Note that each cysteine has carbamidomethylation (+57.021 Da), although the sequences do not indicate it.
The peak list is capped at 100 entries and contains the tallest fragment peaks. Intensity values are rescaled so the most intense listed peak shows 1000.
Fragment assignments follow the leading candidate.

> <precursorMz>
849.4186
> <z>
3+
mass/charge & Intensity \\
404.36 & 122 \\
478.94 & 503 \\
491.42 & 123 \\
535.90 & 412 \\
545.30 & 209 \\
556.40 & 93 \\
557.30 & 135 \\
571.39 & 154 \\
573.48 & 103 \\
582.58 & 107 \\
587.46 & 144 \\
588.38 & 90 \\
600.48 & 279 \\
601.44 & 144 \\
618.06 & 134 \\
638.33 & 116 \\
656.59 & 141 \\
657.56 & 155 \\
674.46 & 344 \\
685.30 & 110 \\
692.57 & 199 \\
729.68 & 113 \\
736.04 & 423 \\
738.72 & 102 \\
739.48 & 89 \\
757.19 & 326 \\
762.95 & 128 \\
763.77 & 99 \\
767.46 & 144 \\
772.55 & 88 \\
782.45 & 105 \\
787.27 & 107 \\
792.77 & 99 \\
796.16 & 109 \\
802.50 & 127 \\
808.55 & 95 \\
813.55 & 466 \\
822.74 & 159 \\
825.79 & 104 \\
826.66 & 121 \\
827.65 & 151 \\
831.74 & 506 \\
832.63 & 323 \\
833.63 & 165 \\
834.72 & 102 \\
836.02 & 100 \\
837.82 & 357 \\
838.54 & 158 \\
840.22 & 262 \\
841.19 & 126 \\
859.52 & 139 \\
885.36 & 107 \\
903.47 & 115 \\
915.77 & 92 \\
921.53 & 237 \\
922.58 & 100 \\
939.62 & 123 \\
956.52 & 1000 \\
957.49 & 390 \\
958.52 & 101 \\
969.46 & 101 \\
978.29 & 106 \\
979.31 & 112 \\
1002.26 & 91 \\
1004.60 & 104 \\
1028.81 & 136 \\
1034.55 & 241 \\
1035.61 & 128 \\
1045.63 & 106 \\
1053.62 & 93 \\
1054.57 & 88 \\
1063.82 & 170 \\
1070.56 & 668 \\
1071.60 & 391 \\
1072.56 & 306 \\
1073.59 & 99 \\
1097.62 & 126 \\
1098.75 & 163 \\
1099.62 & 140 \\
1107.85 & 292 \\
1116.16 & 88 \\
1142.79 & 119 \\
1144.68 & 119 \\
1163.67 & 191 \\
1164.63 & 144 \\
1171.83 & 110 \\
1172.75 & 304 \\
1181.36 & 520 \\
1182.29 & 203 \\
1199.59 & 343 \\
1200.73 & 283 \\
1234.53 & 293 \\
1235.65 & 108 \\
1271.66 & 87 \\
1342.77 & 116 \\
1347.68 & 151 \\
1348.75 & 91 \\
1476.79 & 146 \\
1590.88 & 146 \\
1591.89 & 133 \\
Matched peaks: 545.30 [y6]; 802.50 [y8]; 859.52 [y9]; 956.52 [y10]; 478.94 [y10^2]; 1070.56 [y11]; 535.90 [y11^2]; 1199.59 [y12]; 600.48 [y12^2]; 692.57 [y14^2]; 757.19 [y15^2]; 813.55 [y16^2]; 978.29 [y19^2]; 1028.81 [y20^2]; 1107.85 [y22^2]; 1181.36 [y23^2]; 921.53 [b9]; 1034.55 [b10]; 1163.67 [b11]; 1234.53 [b12]; 618.06 [b12^2]; 1347.68 [b13]; 1476.79 [b14]; 1590.88 [b15]; 796.16 [b15^2]; 903.47 [b9-H2O]; 674.46 [y7 or b13^2]; 922.58 [b9 M+1]; 957.49 [y10 M+1]; 1035.61 [b10 M+1]; 1071.60 [y11 M+1]; 1164.63 [b11 M+1]; 1235.65 [b12 M+1]; 1348.75 [b13 M+1]; 1591.89 [b15 M+1]
Top hit: GQFASTSEIIEALENPGQEGGGNLK (confidence 99%)
Calculated monoisotopic mass: 2545.2296 Da
Matched intensity: 49%
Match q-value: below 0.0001

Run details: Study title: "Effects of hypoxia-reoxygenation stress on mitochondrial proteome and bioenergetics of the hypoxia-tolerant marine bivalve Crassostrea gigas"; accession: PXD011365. The sample was prepared from Magallana gigas. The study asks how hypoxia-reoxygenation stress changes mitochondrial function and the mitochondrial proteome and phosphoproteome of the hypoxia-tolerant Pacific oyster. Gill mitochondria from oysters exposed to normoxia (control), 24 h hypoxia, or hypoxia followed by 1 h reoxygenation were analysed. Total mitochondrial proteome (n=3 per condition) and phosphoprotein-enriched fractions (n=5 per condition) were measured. Conditions of this sample: material: gill mitochondria; extract: phosphoprotein-enriched mitochondrial proteins. The proteins were cleaved with trypsin. Expect fragment mass errors of up to 0.5 m/z.